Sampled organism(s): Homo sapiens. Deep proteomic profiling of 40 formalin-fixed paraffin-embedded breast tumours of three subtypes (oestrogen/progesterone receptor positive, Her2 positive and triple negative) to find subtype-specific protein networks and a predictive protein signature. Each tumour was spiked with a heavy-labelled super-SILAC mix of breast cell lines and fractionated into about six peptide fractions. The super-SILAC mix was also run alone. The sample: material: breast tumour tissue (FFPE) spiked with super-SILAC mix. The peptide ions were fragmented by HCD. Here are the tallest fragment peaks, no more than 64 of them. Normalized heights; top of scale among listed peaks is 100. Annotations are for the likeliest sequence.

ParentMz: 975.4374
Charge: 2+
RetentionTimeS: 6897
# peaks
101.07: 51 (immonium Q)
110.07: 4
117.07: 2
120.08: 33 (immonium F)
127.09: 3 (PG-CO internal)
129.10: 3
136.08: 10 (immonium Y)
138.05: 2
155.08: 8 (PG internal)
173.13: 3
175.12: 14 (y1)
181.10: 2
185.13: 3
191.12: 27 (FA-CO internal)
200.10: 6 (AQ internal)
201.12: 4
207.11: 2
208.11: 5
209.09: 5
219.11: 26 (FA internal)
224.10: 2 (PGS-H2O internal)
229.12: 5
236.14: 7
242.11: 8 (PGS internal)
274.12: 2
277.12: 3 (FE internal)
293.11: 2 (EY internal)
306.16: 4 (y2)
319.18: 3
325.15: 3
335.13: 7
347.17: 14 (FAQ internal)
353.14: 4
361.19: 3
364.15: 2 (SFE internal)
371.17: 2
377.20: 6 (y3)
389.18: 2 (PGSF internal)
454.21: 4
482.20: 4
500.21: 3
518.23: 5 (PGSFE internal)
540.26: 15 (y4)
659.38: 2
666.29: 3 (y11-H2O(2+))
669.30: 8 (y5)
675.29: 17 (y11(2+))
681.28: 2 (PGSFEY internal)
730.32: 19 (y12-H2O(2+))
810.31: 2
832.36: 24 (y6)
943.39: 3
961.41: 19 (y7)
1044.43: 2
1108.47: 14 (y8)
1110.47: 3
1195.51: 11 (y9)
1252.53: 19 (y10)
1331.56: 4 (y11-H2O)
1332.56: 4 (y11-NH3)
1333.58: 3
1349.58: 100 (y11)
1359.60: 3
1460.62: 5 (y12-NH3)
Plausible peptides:
  PRFAQPGSFEYEYAMR isolated at M+1 (weak, 55%)
  PRFAQ(deam)PGSFEYEYAMR (very weak, 30%)
Deamidation and a 13C precursor both add about 1 Da.
Measured neutral mass: 1948.860 Da (M+1 peak)